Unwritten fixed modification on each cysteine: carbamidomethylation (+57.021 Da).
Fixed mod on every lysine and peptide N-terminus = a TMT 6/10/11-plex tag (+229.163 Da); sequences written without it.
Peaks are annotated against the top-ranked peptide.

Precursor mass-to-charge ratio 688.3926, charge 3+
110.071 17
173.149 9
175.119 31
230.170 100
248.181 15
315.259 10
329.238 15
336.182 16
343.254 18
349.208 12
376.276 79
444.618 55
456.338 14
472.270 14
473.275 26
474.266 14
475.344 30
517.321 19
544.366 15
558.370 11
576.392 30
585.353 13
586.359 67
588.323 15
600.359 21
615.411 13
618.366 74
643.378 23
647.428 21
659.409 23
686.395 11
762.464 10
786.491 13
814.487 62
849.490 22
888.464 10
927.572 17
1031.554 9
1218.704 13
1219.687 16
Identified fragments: {"whole tag": 230.170, "y1": 376.276, "y2": 475.344, "b3": 517.321, "y3": 576.392, "b4-H2O": 600.359, "b4": 618.366, "y4": 647.428, "a6": 786.491, "b6": 814.487, "y6": 849.490, "b7": 927.572}
Ranking:
* SSLTPVLGTESDATVK, secure, 99%
Mods: only the fixed ones
Elemental formula: C84[13C]8H157N19[15N]2O31
Calculated monoisotopic mass: 2062.1563 Da
Precursor mass error: -0.2 ppm
Share of listed intensity explained: 49%
Species: Rattus norvegicus
Order not fixed by the main ion series: S1-L3, P5-V6, G8-E10, S11-D12

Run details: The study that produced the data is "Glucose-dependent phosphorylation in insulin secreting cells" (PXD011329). The material is from Rattus norvegicus. Sample details: strain: INS-1E; material: cell lysate; medium: Krebs-Ringer bicarbonate HEPES buffer; multiplexed conditions: high glucose 16.7 mM and low glucose 2.5 mM at 5, 30 and 60 min. The digest was prepared with trypsin. Run on LTQ Orbitrap Elite.